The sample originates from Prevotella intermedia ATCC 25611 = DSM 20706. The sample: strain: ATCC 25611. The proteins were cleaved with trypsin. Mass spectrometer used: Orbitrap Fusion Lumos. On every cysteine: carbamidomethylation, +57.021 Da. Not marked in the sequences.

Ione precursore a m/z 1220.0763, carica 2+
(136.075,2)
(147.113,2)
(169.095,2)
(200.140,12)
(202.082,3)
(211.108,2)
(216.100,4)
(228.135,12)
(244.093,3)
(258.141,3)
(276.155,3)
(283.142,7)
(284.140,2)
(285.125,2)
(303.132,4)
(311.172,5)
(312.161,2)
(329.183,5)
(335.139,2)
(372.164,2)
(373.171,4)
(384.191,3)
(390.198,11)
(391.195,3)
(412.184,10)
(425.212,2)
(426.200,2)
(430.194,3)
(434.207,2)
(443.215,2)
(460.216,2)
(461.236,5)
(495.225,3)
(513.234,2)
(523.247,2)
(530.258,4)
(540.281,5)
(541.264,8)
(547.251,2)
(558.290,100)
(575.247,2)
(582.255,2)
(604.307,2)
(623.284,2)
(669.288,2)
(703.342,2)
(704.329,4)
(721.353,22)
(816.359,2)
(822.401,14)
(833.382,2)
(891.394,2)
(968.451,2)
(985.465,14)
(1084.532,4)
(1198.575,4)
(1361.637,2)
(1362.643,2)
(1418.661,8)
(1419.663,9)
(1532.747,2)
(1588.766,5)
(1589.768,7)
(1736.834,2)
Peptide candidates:
1. NLTNSSSFGLGYNVYTYPANEK	99%
Modified residues: none | Molecular formula: C109H159N27O37 | Precursor error: -0.4 ppm | Bond coverage: 17 of 21 | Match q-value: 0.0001 | Stretches of unproven order: N1-L2, N4-S5, G9-L10
Labelled peaks:
* 136.075 = Imm-Y
* 147.113 = y1
* 200.140 = a2
* 202.082 = internal NS
* 211.108 = b2-NH3
* 216.100 = internal TN
* 228.135 = b2
* 244.093 = internal NE
* 276.155 = y2
* 283.142 = internal PAN
* 303.132 = internal TNS
* 311.172 = b3-H2O
* 329.183 = b3
* 373.171 = y3-NH3
* 390.198 = y3
* 391.195 = internal GLGY
* 412.184 = internal PANE
* 425.212 = b4-H2O
* 426.200 = b4-NH3
* 434.207 = internal GYNV
* 461.236 = y4
* 513.234 = b5-NH3
* 530.258 = b5
* 540.281 = y5-H2O
* 541.264 = y5-NH3
* 558.290 = y5
* 703.342 = y6-H2O
* 704.329 = b7
* 721.353 = y6
* 822.401 = y7
* 833.382 = b8-H2O
* 891.394 = b9-NH3
* 985.465 = y8
* 1084.532 = y9
* 1198.575 = y10
* 1361.637 = y11
* 1362.643 = y11 isotope
* 1418.661 = y12
* 1419.663 = y12 isotope
* 1588.766 = y14
* 1589.768 = y14 isotope